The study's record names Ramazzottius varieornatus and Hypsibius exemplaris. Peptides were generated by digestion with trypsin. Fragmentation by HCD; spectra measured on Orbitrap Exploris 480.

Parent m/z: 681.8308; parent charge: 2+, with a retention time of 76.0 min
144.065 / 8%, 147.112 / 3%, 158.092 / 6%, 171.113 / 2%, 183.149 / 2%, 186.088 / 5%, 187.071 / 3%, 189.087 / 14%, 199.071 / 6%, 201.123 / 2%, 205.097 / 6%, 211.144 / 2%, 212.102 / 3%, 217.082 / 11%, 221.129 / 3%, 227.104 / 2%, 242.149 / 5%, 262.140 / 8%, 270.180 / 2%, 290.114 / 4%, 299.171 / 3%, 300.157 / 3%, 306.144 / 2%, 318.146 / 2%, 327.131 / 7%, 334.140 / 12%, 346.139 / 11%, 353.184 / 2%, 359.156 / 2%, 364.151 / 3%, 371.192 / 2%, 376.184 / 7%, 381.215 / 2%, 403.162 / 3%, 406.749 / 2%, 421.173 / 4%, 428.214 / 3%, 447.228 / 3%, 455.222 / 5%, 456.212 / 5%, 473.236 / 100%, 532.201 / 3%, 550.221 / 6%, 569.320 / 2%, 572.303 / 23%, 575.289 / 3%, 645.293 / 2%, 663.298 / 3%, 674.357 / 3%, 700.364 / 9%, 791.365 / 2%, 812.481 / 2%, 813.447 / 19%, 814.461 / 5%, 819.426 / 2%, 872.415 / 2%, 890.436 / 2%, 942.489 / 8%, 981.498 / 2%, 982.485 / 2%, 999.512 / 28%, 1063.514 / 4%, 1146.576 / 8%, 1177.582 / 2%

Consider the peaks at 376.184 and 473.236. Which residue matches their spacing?
The gap equals 97.052 and corresponds to proline (P), which has a residue mass of 97.053.

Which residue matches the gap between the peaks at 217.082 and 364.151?
The step is 147.069; phenylalanine (F) has residue mass 147.068 and matches it.

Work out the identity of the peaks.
[(147.112, "y1"), (262.140, "y2"), (376.184, "y3"), (473.236, "y4"), (572.303, "y5"), (700.364, "y6"), (813.447, "y7"), (942.489, "y8"), (999.512, "y9"), (1146.576, "y10"), (217.082, "b2"), (364.151, "b3"), (421.173, "b4"), (550.221, "b5"), (663.298, "b6"), (791.365, "b7"), (359.156, "y3-NH3"), (455.222, "y4-H2O"), (456.212, "y4-NH3"), (981.498, "y9-H2O"), (982.485, "y9-NH3"), (199.071, "b2-H2O"), (346.139, "b3-H2O"), (403.162, "b4-H2O"), (532.201, "b5-H2O"), (645.293, "b6-H2O"), (872.415, "b8-H2O"), (189.087, "a2"), (187.071, "internal GE"), (205.097, "internal FG"), (212.102, "internal PN"), (242.149, "internal LQ"), (300.157, "internal GEL"), (306.144, "internal TFG"), (327.131, "internal PND"), (334.140, "internal FGE"), (353.184, "internal ELQ-H2O"), (371.192, "internal ELQ"), (428.214, "internal GELQ")]

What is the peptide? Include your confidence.
#1 DTFGELQVPNDK, 99%

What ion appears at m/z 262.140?
The ion y2 accounts for m/z 262.140: the last 2 residues (DK), charge 1+.

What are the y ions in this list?
y1, y2, y3, y4, y5, y6, y7, y8, y9 and y10.

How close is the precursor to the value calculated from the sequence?
The expected m/z is 681.8304, making the error +0.5 ppm.